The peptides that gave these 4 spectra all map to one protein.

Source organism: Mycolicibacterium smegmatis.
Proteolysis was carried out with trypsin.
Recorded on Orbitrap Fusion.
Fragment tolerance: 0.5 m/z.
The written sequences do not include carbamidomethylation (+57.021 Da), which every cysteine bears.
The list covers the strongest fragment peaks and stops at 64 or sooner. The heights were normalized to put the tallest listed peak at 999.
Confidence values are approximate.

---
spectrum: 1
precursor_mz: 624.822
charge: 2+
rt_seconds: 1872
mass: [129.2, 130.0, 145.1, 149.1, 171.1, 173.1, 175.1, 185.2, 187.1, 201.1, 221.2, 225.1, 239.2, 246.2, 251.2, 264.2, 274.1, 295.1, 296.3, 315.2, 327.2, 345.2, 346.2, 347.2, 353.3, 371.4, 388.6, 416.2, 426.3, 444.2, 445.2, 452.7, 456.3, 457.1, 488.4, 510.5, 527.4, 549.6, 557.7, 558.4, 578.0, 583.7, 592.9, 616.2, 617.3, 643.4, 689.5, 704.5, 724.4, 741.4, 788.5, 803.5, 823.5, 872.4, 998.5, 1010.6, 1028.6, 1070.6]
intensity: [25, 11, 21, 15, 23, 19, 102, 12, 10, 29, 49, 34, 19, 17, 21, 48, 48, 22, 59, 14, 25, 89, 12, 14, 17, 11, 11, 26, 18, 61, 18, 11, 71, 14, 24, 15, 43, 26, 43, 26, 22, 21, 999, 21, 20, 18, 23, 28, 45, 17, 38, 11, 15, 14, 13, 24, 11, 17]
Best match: SGEAVVDM(ox)LRR (99%)
What each peak is:
- b2, 145.1
- y1, 175.1
- b3, 274.1
- b4-18, 327.2
- b4, 345.2
- a5, 416.2
- y8(2+), 488.4

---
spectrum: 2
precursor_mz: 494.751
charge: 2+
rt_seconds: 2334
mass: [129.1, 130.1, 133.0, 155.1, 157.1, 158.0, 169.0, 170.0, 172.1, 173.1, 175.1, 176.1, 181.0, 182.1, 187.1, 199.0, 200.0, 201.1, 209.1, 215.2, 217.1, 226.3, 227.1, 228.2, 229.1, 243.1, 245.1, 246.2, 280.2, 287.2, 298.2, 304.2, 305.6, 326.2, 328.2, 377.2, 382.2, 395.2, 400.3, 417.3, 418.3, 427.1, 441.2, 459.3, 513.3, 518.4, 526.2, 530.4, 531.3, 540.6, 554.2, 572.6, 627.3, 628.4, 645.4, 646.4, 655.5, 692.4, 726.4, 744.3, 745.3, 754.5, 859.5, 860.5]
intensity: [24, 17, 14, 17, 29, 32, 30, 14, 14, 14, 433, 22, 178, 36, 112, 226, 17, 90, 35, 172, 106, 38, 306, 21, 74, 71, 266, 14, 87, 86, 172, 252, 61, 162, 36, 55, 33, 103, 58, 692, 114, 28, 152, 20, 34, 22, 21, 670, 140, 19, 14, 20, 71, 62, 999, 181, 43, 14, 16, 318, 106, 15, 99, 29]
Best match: EDVDIIER (99%)
What each peak is:
- y1-18, 157.1
- y1, 175.1
- a2, 217.1
- b2-18, 227.1
- b2, 245.1
- y2-17, 287.2
- y2, 304.2
- b3-18, 326.2
- y3-17, 400.3
- y3, 417.3
- y3 isotope, 418.3
- b4-18, 441.2
- b4, 459.3
- y4-17, 513.3
- y4, 530.4
- y4 isotope, 531.3
- y5-18, 627.3
- y5, 645.4
- y5 isotope, 646.4
- y6, 744.3
- y6 isotope, 745.3
- y7, 859.5
- y7 isotope, 860.5

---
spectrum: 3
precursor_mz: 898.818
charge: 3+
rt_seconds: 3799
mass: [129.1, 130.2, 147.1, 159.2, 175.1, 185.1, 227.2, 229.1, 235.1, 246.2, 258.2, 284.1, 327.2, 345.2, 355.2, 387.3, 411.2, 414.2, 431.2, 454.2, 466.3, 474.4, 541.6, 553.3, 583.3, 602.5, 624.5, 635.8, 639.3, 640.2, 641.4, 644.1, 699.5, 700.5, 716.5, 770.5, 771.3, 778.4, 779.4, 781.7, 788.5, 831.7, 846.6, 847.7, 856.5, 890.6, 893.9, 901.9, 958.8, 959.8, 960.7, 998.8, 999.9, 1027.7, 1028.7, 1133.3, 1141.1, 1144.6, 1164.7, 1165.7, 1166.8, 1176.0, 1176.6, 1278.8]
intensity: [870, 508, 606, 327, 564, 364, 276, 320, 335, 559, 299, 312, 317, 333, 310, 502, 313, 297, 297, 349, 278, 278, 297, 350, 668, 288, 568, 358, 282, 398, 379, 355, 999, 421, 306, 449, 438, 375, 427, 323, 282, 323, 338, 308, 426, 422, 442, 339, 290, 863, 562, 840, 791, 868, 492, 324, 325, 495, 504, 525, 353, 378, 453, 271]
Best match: AMNNPIHPTGGITILHGSLAPEGAVVK (99%)
What each peak is:
- y1-18, 129.1
- y1, 147.1
- a2, 175.1
- b2-18, 185.1
- y2, 246.2
- y3-18, 327.2
- y3, 345.2
- b4-17, 414.2
- b4, 431.2
- b12(2+) or y6, 602.5
- y13(2+), 639.3
- y7, 699.5
- y7 isotope, 700.5
- y8, 770.5
- b7, 778.4
- y17(2+), 831.7
- y20(2+), 958.8
- b20(2+), 998.8
- y11 or y21(2+), 1027.7
- y12, 1164.7
- b24(2+), 1176.0

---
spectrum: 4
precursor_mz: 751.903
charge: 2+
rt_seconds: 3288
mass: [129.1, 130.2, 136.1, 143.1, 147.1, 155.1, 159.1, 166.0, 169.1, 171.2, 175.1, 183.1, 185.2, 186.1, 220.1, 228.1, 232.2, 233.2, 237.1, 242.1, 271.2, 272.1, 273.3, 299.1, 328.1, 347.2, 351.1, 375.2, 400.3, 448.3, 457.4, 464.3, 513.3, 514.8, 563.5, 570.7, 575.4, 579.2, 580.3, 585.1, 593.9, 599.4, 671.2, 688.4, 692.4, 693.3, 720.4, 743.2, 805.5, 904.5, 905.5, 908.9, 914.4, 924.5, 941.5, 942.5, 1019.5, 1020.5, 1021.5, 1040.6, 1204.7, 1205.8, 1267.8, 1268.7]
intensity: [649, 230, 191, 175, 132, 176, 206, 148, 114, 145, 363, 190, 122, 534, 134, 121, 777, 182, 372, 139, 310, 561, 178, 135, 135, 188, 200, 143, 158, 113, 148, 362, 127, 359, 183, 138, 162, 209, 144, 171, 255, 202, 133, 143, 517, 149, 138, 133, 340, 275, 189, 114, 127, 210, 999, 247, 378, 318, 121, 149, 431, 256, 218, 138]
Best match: GAGLGKDVLLMTDGR (99%)
What each peak is:
- b2, 129.1
- y1, 175.1
- b3, 186.1
- y2, 232.2
- a4, 271.2
- b4, 299.1
- y3, 347.2
- y4, 448.3
- y5, 579.2
- b7, 599.4
- y6, 692.4
- y6 isotope, 693.3
- y7, 805.5
- y8, 904.5
- y8 isotope, 905.5
- b10, 924.5
- y9, 1019.5
- y11, 1204.7
- y11 isotope, 1205.8

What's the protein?
Dihydroxy-acid dehydratase (ilvD, I7FCR6).

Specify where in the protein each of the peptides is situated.
EDVDIIER (194-201), SGEAVVDMLRR (250-260), AMNNPIHPTGGITILHGSLAPEGAVVK (383-409), GAGLGKDVLLMTDGR (471-485).

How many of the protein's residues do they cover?
Sequence coverage: 61/571 residues, 11%.